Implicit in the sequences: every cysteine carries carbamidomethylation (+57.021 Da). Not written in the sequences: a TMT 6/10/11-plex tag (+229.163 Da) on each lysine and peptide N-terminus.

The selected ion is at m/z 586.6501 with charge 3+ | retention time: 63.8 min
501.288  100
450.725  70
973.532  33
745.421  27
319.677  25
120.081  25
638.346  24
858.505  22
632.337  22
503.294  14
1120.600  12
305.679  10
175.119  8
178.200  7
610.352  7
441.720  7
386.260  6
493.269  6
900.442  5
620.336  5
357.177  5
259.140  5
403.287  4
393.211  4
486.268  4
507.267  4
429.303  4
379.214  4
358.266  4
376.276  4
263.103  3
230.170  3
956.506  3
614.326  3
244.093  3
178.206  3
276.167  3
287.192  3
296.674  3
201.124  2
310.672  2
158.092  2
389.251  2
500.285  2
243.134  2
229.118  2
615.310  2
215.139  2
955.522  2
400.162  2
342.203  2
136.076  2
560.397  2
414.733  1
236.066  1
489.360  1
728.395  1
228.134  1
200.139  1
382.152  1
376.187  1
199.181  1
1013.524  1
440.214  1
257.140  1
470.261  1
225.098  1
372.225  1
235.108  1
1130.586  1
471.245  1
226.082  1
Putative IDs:
- GVDHFDIIENLTR [99%]
Theoretical neutral mass: 1756.9311 Da; Mass error: -1.5 ppm; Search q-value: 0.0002; Organism: Mus musculus; Observed mass: 1756.928 Da
Fragment assignments: 120.081 imm F; 158.092 y1-NH3; 175.119 y1; 200.139 internal-NL-CO; 201.124 internal-DI-CO; 215.139 internal-LT; 226.082 internal-EN-H2O; 228.134 internal-NL; 229.118 internal-DI; 230.170 whole tag; 235.108 internal-FD-CO; 243.134 internal-IE; 244.093 internal-EN; 259.140 y2-NH3; 263.103 internal-FD; 276.167 y2; 287.192 b1; 310.672 b4-H2O 2+; 319.677 b4 2+; 342.203 internal-DII; 357.177 internal-IEN; 358.266 a2; 372.225 y3-NH3; 376.187 internal-FDI; 386.260 b2; 389.251 y3; 393.211 b5 2+; 400.162 internal-DHF; 441.720 b6-H2O 2+; 450.725 b6 2+; 470.261 internal-IIEN; 471.245 internal-DIIE; 486.268 y4-NH3; 501.288 b3; 503.294 y4; 507.267 b7 2+; 610.352 a4; 614.326 y5-H2O; 615.310 y5-NH3; 620.336 b4-H2O; 632.337 y5; 638.346 b4; 728.395 y6-NH3; 745.421 y6; 858.505 y7; 900.442 b6; 955.522 y8-H2O; 956.506 y8-NH3; 973.532 y8; 1013.524 b7; 1120.600 y9

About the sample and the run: The specimen is from Mus musculus. The sample: run type: fraction series; material: liver; genotype: Hlcs floxed; time: 24 h fasted; tmt mix: eGFP-injected control and iCre-injected Hlcs liver knockout; fraction: 4. Enzyme: trypsin. Precursors were fragmented using HCD; instrument: Orbitrap Fusion Lumos.